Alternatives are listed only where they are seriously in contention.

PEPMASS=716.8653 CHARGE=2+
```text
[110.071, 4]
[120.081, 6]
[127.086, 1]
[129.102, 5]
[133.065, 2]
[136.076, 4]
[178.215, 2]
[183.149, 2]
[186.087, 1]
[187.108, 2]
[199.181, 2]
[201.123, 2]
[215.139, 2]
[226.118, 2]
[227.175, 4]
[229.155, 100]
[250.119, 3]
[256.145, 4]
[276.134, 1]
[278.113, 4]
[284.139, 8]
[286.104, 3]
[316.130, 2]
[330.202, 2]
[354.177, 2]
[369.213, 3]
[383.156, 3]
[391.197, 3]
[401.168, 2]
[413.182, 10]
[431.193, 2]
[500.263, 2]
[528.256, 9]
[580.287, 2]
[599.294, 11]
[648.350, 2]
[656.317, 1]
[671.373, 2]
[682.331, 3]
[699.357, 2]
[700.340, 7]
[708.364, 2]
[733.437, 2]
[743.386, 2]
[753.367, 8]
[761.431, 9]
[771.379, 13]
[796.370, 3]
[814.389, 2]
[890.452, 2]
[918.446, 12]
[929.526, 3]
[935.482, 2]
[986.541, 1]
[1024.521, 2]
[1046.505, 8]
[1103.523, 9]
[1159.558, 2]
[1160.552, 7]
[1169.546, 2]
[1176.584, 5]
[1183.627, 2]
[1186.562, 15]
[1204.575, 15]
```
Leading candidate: NYLHATAFQGTPL, 0.99
PTMs: none
Formula: C66H97N17O19
Theoretical neutral mass: 1431.7147 Da
Backbone bonds with an ion: 10 of 12
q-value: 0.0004
Taxon: Homo sapiens
Residues whose order the peaks leave open: N1-Y2, P12-L13
Explained peaks:
m/z 110.071: Imm-H
m/z 120.081: Imm-F
m/z 136.076: Imm-Y
m/z 186.087: int. QG
m/z 229.155: y2
m/z 250.119: a2
m/z 276.134: int. FQ
m/z 278.113: b2
m/z 330.202: y3
m/z 369.213: y4-H2O
m/z 391.197: b3
m/z 500.263: a4
m/z 528.256: b4
m/z 599.294: b5
m/z 682.331: b6-H2O
m/z 700.340: b6
m/z 743.386: a7
m/z 753.367: b7-H2O
m/z 771.379: b7
m/z 890.452: a8
m/z 918.446: b8
m/z 1024.521: y10-H2O
m/z 1046.505: b9
m/z 1103.523: b10
m/z 1176.584: a11
m/z 1186.562: b11-H2O
m/z 1204.575: b11

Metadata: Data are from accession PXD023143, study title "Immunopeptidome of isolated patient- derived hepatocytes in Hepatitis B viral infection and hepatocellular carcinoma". The sample was sourced from Homo sapiens. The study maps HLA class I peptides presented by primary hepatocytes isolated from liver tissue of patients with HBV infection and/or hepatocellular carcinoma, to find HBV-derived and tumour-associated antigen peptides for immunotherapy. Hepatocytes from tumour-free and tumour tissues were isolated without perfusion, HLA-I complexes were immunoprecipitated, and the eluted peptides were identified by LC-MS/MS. Experimental condition: extract: HLA-I bound peptides (immunoprecipitation). The peptides under study were measured in the absence of a protease digestion step. Which instrument and fragmentation? Orbitrap Fusion Lumos and HCD.